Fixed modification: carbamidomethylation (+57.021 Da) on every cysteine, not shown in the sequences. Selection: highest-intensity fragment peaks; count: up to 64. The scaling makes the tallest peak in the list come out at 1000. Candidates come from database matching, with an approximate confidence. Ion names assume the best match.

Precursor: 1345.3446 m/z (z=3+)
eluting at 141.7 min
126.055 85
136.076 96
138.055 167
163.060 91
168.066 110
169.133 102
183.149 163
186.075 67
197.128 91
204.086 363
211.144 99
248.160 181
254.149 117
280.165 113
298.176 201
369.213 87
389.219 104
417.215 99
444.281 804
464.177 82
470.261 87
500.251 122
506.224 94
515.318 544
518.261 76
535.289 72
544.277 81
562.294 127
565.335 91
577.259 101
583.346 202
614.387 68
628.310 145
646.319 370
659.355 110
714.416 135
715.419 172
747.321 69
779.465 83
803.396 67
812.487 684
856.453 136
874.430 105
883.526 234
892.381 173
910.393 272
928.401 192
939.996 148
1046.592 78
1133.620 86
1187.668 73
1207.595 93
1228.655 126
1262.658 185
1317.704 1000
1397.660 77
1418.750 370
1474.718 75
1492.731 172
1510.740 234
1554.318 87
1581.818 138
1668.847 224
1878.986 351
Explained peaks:
248.160 y2
444.281 y4
515.318 y5
614.387 y6
812.487 y8
883.526 y9
1046.592 y10
1133.620 y11
1317.704 y13
659.355 y13^2+
1418.750 y14
1581.818 y15
1668.847 y16
1878.986 y18
939.996 y18^2+
1262.658 y24^2+
464.177 b5
577.259 b6
928.401 b9
1397.660 b14
1510.740 b15
910.393 b9-H2O
1492.731 b15-H2O
169.133 int. PV-CO
183.149 int. LP-CO
197.128 int. PV
211.144 int. LP
254.149 int. PVG
280.165 int. PIS-H2O
298.176 int. PIS
369.213 int. APTV
417.215 int. PVGY
470.261 int. PGTTL
506.224 int. PSSYA
518.261 int. PVGYT
565.335 int. PTVAPV
583.346 int. PGTTLL
646.319 int. PVGYTQ
136.076 Imm-Y
Best candidate: FGGSDLSTYPGTTLLPVGYTQPISYTPSSYAPTVAPVTK
Assignment confidence: strong, 90%
Chemical formula: C186H281N41O59 | Mass error: -3.2 ppm | Share of listed intensity explained: 74% | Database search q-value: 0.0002 | Taxon: Aedes aegypti | Residues the ladder does not order: F1-D5, S7-Y9, P10-L14, P16-Q21, P22-I23, P27-S28, P32-T33, P36-V37, T38-K39

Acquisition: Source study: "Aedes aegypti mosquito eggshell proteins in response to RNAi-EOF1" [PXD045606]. The sample was taken from Aedes aegypti aegypti. Conditions of this sample: material: eggshell from mature ovarian follicles; extract: 6 M guanidine hydrochloride extraction, gel band; time: 4 days after blood meal. The protease here was trypsin. The instrument used was Q Exactive Plus.